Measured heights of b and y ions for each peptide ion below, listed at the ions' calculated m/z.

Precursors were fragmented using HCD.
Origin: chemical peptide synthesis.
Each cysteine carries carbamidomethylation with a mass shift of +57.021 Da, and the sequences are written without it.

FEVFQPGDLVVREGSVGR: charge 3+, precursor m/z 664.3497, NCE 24
175.119/1 y1+, 277.118/36 b2+, 376.187/18 b3+, 380.707/1 y7++, 430.241/1 y8++, 475.262/1 y5+, 479.775/1 y9++, 523.255/4 b4+, 536.317/3 y10++, 593.831/1 y11++
622.341/2 y12++, 651.314/8 b5+, 670.868/100 y13++, 734.897/26 y14++, 748.366/1 b6+, 808.431/49 y15++, 857.965/36 y16++, 859.474/1 y8+, 922.487/3 y17++, 1071.627/1 y10+

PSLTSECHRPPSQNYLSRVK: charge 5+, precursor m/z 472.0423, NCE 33
147.113/9 y1+, 185.092/16 b2+, 245.161/2 y4++, 246.181/3 y2+, 298.176/6 b3+, 301.703/3 y5++, 383.235/4 y6++, 389.185/2 b10+++, 399.224/6 b4+, 402.282/4 y3+
440.256/4 y7++, 450.547/3 b12+++, 482.272/2 y12+++, 486.256/4 b5+, 489.314/100 y4+, 493.233/15 b13+++, 504.285/1 y8++, 527.958/12 y13+++, 531.248/28 b14+++, 534.748/5 b9++
581.302/14 y14+++, 596.328/3 y10++, 602.398/55 y5+, 615.298/3 b6+, 624.316/7 y15+++, 644.854/17 y11++, 653.327/21 y16+++, 675.317/10 b12++, 687.009/39 y17+++, 704.341/9 b18+++
722.905/13 y12++, 739.346/14 b13++, 765.462/9 y6+, 791.434/10 y13++, 796.368/12 b14++, 871.449/6 y14++, 879.505/6 y7+, 935.971/3 y15++, 979.487/2 y16++

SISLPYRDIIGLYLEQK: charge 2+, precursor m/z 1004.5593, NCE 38
147.113/75 y1+, 201.123/78 b2+, 275.171/54 y2+, 288.155/62 b3+, 404.214/30 y3+, 517.298/30 y4+, 680.361/34 y5+, 817.457/10 b7+, 850.467/10 y7+, 932.484/60 b8+
1045.568/25 b9+, 1158.652/27 b10+, 1215.673/100 b11+, 1328.757/74 b12+, 1491.821/35 b13+

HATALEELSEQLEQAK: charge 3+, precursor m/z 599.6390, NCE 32
147.113/11 y1+, 209.103/8 b2+, 218.150/14 y2+, 312.161/8 b6++, 346.208/17 y3+, 358.701/3 y6++, 376.682/9 b7++, 381.188/18 b4+, 433.224/3 b8++, 466.738/3 y8++
475.251/29 y4+, 476.740/12 b9++, 494.272/36 b5+, 541.262/3 b10++, 588.335/32 y5+, 623.315/52 b6+, 716.394/29 y6+, 752.357/100 b7+, 845.436/28 y7+, 865.441/19 b8+
932.468/63 y8+, 952.473/8 b9+, 1045.552/10 y9+, 1081.516/6 b10+, 1174.595/3 y10+, 1209.575/6 b11+

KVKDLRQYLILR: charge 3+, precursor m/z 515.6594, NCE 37
175.119/23 y1+, 201.147/1 y3++, 228.171/5 b2+, 257.689/1 y4++, 288.203/4 y2+, 356.266/1 b3+, 370.742/1 b6++, 401.287/4 y3+, 403.250/1 y6++, 434.772/1 b7++
471.293/2 b4+, 481.301/2 y7++, 514.371/4 y4+, 516.303/2 b8++, 537.843/100 y8++, 572.846/1 b9++, 584.377/1 b5+, 595.356/11 y9++, 629.388/1 b10++, 659.404/32 y10++
677.434/3 y5+, 685.930/1 b11++, 708.938/32 y11++, 805.493/5 y6+, 1031.600/1 b8+, 1144.684/1 b9+, 1257.768/1 b10+

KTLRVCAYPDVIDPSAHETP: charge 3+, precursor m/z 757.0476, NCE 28
116.071/32 y1+, 217.118/15 y2+, 369.674/14 y7++, 415.239/16 b7++, 496.771/72 b8++, 545.297/14 b9++, 602.811/100 b10++, 639.304/17 y12++, 652.345/85 b11++, 708.887/15 b12++
738.342/81 y7+, 766.401/40 b13++, 829.471/26 b7+, 853.369/39 y8+, 962.491/8 b17++, 966.453/29 y9+, 992.535/84 b8+, 1027.012/11 b18++, 1065.521/12 y10+, 1071.020/8 y19++
1077.536/15 b19++, 1180.548/6 y11+, 1204.614/18 b10+, 1277.601/15 y12+, 1303.683/11 b11+

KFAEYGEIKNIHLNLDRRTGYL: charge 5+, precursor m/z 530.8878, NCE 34
132.102/10 y1+, 276.171/9 b2+, 295.165/1 y2+, 320.160/1 b5++, 347.208/11 b3+, 383.222/66 y6++, 440.735/2 y7++, 453.249/16 y11+++, 476.250/47 b4+, 477.586/1 b12+++
490.944/3 y12+++, 497.277/4 y8++, 515.280/2 b13+++, 528.958/12 y13+++, 533.782/2 b9++, 554.299/56 y9++, 571.657/72 y14+++, 590.803/6 b10++, 609.351/48 y15+++, 610.841/88 y10++
639.314/10 b5+, 647.346/11 b11++, 652.366/10 y16+++, 671.373/91 y17+++, 679.370/55 y11++, 696.335/10 b6+, 715.875/3 b12++, 725.727/59 y18+++, 735.912/31 y12++, 765.437/10 y6+
768.741/23 y19+++, 792.420/23 y20+++, 792.934/100 y13++, 825.378/10 b7+, 856.981/45 y14++, 913.523/15 y15++, 938.462/5 b8+, 978.045/5 y16++, 1006.555/13 y17++, 1088.087/3 y18++

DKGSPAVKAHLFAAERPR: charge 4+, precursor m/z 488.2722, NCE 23
214.640/1 y3++, 244.129/8 b2+, 366.205/1 y9+++, 388.183/5 b4+, 389.884/8 y10+++, 423.733/2 y7++, 427.740/3 b9++, 432.583/5 y11+++, 480.275/6 y8++, 496.270/2 b10++
521.635/33 y14+++, 548.804/12 y9++, 550.646/7 y15+++, 552.812/3 b11++, 556.273/3 b6+, 569.653/100 y16+++, 584.323/16 y10++, 648.370/9 y11++, 655.341/4 b7+, 781.949/2 y14++

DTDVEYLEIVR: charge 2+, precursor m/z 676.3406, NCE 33
175.119/33 y1+, 217.082/35 b2+, 274.187/15 y2+, 332.109/100 b3+, 387.271/20 y3+, 431.177/15 b4+, 516.314/29 y4+, 560.220/7 b5+, 629.398/32 y5+, 723.283/1 b6+
792.461/49 y6+, 921.504/50 y7+, 965.410/6 b8+, 1020.572/8 y8+, 1135.599/6 y9+

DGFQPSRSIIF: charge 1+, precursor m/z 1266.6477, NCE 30
320.124/2 b3+, 448.183/2 b4+, 545.235/2 b5+, 635.388/2 y5+, 788.369/8 b7+, 819.472/6 y7+, 875.401/3 b8+, 947.531/1 y8+, 988.485/2 b9+, 1101.569/10 b10+
1151.621/100 y10+